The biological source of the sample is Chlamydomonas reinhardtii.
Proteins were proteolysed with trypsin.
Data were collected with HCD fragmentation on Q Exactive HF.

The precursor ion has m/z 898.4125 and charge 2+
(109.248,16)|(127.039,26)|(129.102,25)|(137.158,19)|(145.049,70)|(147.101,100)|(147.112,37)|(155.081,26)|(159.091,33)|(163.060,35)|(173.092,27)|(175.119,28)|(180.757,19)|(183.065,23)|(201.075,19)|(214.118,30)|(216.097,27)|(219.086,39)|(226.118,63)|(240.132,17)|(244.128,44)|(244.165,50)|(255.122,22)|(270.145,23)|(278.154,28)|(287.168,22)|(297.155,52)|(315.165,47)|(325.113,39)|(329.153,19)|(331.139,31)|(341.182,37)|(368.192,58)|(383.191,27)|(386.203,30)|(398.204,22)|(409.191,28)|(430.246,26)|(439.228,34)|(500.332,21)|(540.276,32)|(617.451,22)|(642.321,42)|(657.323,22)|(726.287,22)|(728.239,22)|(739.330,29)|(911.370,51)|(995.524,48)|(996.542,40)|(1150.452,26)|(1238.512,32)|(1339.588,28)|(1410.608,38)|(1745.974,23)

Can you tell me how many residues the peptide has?
18 residues.

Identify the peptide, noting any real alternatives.
ATAAAATAQQGDAMQMMK (prob. 99%)

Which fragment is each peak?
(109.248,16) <unassigned>|(127.039,26) <unassigned>|(129.102,25) <y1-H2O>|(137.158,19) <unassigned>|(145.049,70) <unassigned>|(147.101,100) <unassigned>|(147.112,37) <y1>|(155.081,26) <b2-H2O>|(159.091,33) <unassigned>|(163.060,35) <unassigned>|(173.092,27) <b2>|(175.119,28) <unassigned>|(180.757,19) <unassigned>|(183.065,23) <unassigned>|(201.075,19) <unassigned>|(214.118,30) <int. AAA>|(216.097,27) <unassigned>|(219.086,39) <unassigned>|(226.118,63) <b3-H2O>|(240.132,17) <unassigned>|(244.128,44) <b3>|(244.165,50) <unassigned>|(255.122,22) <unassigned>|(270.145,23) <unassigned>|(278.154,28) <y2>|(287.168,22) <a4>|(297.155,52) <b4-H2O>|(315.165,47) <b4>|(325.113,39) <unassigned>|(329.153,19) <unassigned>|(331.139,31) <unassigned>|(341.182,37) <unassigned>|(368.192,58) <b5-H2O>|(383.191,27) <unassigned>|(386.203,30) <b5>|(398.204,22) <unassigned>|(409.191,28) <y3>|(430.246,26) <unassigned>|(439.228,34) <b6-H2O>|(500.332,21) <unassigned>|(540.276,32) <b7-H2O>|(617.451,22) <unassigned>|(642.321,42) <unassigned>|(657.323,22) <unassigned>|(726.287,22) <unassigned>|(728.239,22) <unassigned>|(739.330,29) <y6>|(911.370,51) <y8>|(995.524,48) <unassigned>|(996.542,40) <unassigned>|(1150.452,26) <y10-NH3>|(1238.512,32) <y11>|(1339.588,28) <y12>|(1410.608,38) <y13>|(1745.974,23) <unassigned>

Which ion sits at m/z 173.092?
That peak, m/z 173.092, is b2: the first 2 residues (AT), charge 1+.

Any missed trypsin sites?
Zero missed sites.

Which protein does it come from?
Uncharacterized protein (CHLRE_16g654800v5, A0A2K3CT47), residues 2354 to 2371.

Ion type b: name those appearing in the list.
b2, b3, b4 and b5.